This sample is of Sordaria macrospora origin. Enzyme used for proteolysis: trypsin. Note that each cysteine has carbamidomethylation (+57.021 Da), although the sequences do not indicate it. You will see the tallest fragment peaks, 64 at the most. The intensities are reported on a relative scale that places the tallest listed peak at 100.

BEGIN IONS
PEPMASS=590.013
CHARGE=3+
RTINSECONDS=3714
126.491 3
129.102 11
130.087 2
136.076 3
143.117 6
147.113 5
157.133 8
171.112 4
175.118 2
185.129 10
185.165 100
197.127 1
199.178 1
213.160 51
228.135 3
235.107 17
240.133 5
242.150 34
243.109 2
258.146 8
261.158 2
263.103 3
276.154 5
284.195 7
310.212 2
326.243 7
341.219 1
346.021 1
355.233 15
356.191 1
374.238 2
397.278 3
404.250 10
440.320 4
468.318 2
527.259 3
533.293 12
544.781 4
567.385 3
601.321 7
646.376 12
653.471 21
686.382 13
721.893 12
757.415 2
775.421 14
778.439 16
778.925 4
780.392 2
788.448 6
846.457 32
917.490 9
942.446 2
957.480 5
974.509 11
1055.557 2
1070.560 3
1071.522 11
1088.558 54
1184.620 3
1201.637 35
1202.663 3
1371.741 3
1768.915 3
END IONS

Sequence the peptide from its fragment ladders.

Converting the precursor at m/z 590.013 (3+) to neutral mass gives 1767.017 Da.

y ladder, starting at 19.018 for water plus a proton, read from the C-terminus:
y1 147.113: +128.095 = K
y2 276.154: +129.041 = E
y3 404.250: +128.096 = K
y4 533.293: +129.043 = E
y5 646.376: +113.083 = L/I
y6 775.421: +129.045 = E
y7 846.457: +71.036 = A
y8 974.509: +128.052 = Q
y9 1088.558: +114.049 = N
y10 1201.637: +113.079 = L/I
y12 1371.741: +170.104 = a mass that would fit A + V, or G + L/I
Step from the last y ion to MH+: 396.28 = a gap, left open

Stepping through the b ions from the N-terminus, beginning from a proton (1.007):
b2 213.160: +212.153 = a mass that would fit L/I + V
b3 326.243: +113.083 = L/I
b4 397.278: +71.035 = A
b6 567.385: +170.107 = a mass that would fit A + V, or G + L/I

From these steps alone: <212.153>LA<170.107>LNQAELEKEK. Mass does not tell L from I, so L stands for either.

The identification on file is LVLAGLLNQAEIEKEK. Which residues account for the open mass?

212.153 Da is LV, whose residues add up to 212.152.
170.107 Da is GL, whose residues add up to 170.106.
The peptide's calculated mass is 1767.014 Da.

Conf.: 99%
Fragment ions:
- 129.102: y1-H2O
- 130.087: y1-NH3
- 143.117: internal-GL-CO
- 147.113: y1
- 157.133: internal-LA-CO
- 171.112: internal-GL
- 185.129: internal-LA
- 185.165: a2
- 213.160: b2
- 228.135: internal-LN
- 242.150: internal-LAG
- 243.109: internal-NQ
- 258.146: y2-H2O
- 276.154: y2
- 284.195: internal-VLA
- 326.243: b3
- 341.219: internal-LLN
- 355.233: internal-LAGL
- 356.191: internal-LNQ
- 397.278: b4
- 404.250: y3
- 533.293: y4
- 544.781: y9++
- 567.385: b6
- 601.321: y10++
- 646.376: y5
- 686.382: y12++
- 721.893: y13++
- 757.415: y6-H2O
- 775.421: y6
- 778.439: y14++
- 846.457: y7
- 957.480: y8-NH3
- 974.509: y8
- 1070.560: y9-H2O
- 1071.522: y9-NH3
- 1088.558: y9
- 1184.620: y10-NH3
- 1201.637: y10
- 1371.741: y12